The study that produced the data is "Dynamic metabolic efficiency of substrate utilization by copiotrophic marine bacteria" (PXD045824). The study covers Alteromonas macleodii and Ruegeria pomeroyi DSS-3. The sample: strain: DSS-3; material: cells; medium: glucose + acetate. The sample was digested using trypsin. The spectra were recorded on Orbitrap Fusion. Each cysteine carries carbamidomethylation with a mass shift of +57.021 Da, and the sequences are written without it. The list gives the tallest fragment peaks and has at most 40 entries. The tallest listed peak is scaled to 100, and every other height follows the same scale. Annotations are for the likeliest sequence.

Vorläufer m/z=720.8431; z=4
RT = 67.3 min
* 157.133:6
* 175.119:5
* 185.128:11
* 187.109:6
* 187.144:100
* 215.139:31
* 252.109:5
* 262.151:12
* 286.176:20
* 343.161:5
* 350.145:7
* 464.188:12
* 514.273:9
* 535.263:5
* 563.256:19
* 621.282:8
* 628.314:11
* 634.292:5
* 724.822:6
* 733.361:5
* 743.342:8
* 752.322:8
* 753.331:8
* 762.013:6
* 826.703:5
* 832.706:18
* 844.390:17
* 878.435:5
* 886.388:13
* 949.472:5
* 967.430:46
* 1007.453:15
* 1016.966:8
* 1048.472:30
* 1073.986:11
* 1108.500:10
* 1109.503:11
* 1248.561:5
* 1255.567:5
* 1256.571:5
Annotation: 175.119 y1, 262.151 y2, 621.282 y5, 752.322 y6, 1048.472 y9, 724.822 y12^2+, 753.331 y13^2+, 967.430 y17^2+, 1016.966 y18^2+, 1073.986 y19^2+, 762.013 y20^3+, 1248.561 y22^2+, 832.706 y22^3+, 215.139 b2, 286.176 b3, 252.109 y4-NH3^2+, 187.144 a2, 350.145 int. PDH, 464.188 int. PDHN, 563.256 int. PDHNV
Candidate sequences:
1. TIAVPDHNVPTTEGREDPAQMTEESR	firm, 99%
Precursor mass error: +2.7 ppm | Bonds covered: 14 of 25 | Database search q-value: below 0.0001 | Observed mass: 2879.343 Da
Likely also present: IAFTYTDNPNGAR, 2+, precursor 720.35. Ions: 185.128 b2, 514.273 y5, 628.314 y6, 743.342 y7, 844.390 y8, 1007.453 y9, 1108.500 y10, 1255.567 y11